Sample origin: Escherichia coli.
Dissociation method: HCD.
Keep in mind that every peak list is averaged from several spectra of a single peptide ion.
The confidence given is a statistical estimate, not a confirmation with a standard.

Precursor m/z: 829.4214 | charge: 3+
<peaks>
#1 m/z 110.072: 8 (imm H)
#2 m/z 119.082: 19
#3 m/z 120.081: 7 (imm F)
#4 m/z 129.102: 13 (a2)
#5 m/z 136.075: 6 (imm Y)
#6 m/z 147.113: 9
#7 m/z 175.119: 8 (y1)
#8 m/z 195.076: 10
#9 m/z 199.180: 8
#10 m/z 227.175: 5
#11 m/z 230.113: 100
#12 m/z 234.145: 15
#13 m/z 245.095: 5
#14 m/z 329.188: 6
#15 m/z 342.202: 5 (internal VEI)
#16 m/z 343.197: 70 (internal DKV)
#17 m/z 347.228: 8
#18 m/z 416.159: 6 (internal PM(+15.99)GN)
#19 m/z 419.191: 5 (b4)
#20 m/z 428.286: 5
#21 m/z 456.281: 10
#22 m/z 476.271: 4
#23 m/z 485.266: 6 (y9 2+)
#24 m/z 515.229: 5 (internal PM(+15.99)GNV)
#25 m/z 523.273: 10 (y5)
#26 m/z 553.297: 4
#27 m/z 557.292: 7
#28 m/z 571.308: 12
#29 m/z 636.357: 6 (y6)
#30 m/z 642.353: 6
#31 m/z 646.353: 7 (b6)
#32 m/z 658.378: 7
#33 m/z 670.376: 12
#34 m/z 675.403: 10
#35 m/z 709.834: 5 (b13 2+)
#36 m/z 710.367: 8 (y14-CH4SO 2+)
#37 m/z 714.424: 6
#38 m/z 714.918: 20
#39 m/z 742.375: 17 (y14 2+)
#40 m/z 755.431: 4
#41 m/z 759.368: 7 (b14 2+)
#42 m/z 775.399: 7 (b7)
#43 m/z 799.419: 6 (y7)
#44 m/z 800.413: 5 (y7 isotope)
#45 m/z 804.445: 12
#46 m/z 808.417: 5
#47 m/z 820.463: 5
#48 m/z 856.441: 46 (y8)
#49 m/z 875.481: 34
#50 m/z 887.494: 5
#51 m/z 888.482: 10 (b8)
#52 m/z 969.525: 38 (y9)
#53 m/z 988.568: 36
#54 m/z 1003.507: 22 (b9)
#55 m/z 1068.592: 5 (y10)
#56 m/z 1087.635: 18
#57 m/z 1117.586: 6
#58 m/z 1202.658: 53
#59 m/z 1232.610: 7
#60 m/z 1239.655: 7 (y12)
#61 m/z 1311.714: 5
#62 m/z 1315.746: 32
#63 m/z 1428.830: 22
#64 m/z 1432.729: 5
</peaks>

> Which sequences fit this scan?
VGFDKVEIDPM(+15.99)GNVLGYIGHGPR (prob. 99%)

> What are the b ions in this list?
b4, b6, b7, b8, b9, b13 and b14.

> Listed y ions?
y1, y5, y6, y7, y8, y9, y10, y12 and y14.